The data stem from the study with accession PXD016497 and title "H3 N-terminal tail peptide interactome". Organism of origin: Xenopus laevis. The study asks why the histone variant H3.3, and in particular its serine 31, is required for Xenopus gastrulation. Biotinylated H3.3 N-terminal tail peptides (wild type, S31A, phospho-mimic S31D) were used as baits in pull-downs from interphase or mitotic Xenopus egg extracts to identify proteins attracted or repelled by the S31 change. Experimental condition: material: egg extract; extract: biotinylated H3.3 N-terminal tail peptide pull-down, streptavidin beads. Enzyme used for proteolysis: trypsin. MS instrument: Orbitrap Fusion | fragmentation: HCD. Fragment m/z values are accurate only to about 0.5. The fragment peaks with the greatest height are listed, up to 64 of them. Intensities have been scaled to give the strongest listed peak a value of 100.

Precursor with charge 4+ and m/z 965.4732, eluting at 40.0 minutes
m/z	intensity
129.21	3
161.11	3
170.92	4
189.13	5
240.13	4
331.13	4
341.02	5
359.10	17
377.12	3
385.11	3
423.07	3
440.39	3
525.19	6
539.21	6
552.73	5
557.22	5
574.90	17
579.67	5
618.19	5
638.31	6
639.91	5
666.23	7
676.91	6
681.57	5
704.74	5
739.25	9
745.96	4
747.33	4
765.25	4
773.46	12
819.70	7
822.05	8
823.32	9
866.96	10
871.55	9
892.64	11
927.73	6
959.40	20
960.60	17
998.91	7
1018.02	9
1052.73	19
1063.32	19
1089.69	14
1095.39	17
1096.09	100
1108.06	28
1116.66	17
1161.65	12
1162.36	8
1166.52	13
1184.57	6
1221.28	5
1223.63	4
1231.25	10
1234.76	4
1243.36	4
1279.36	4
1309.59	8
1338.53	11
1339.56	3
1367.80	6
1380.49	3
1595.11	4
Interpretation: TSSTPTPPQSTVGSAEVQAN[+0.9840]GESVHHVTVVVRPDDGSK
P(correct): 80%
Measured neutral mass: 3857.864 Da
Annotated peaks:
959.40 → y28+++ or y18++
1052.73 → y20++
1063.32 → y31+++
1116.66 → y21++
359.10 → b4-H2O+
1089.69 → y32-H2O+++
1166.52 → b12-H2O+ or y22++
773.46 → y14++
1161.65 → y34+++
892.64 → y26+++
1338.53 → y26++
866.96 → y16++
823.32 → y15++
1309.59 → y25++
1184.57 → b12+
189.13 → b2+
618.19 → y6+
557.22 → b6-H2O+
1223.63 → b13-H2O+
377.12 → b4+
161.11 → a2+
129.21 → y1-H2O+